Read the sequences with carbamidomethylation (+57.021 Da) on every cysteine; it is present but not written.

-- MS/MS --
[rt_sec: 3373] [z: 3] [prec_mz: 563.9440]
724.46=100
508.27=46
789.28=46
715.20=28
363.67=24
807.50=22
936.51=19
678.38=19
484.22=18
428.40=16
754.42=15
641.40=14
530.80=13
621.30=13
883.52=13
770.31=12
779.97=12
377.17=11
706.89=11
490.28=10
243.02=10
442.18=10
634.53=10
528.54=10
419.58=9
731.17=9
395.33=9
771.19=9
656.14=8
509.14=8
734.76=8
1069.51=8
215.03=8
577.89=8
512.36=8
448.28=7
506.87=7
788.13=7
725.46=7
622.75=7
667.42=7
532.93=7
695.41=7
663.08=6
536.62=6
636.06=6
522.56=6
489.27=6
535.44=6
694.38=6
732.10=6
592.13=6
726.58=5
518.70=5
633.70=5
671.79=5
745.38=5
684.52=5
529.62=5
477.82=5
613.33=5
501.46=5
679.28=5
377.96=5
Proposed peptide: LEFHNIET[Formyl]GIMTEK
Conf.: good
Modified residues: formylation on T8 | Mass error: +1.3 ppm | Explained intensity: 53% | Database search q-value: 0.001 | Residues whose order the peaks leave open: F3-N5, T12-K14
Annotated peaks:
mz,ion
243.02,b2
377.17,y3
395.33,y7-H2O(2+)
442.18,b7(2+)
490.28,y4-H2O
506.87,b8(2+)
508.27,y4
509.14,y4+i
535.44,b9(2+)
621.30,y5
641.40,b5
678.38,y6
679.28,y6+i
724.46,y12(2+)
754.42,b6
779.97,y13-H2O(2+)
789.28,y13(2+)
807.50,y7
883.52,b7
936.51,y8
1069.51,b9

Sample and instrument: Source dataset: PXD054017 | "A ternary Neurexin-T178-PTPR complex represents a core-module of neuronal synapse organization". The study covers Mus musculus and Rattus norvegicus. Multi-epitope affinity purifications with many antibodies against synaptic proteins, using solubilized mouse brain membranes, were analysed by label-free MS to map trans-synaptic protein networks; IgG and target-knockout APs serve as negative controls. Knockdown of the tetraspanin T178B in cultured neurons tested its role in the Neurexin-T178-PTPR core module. Recorded for this sample: material: brain membrane fraction; treatment: affinity purification with anti-NRX3; method: Orbitrap Elite, CID top10. Digestion was done with trypsin. Expect fragment mass errors of up to 0.5 m/z.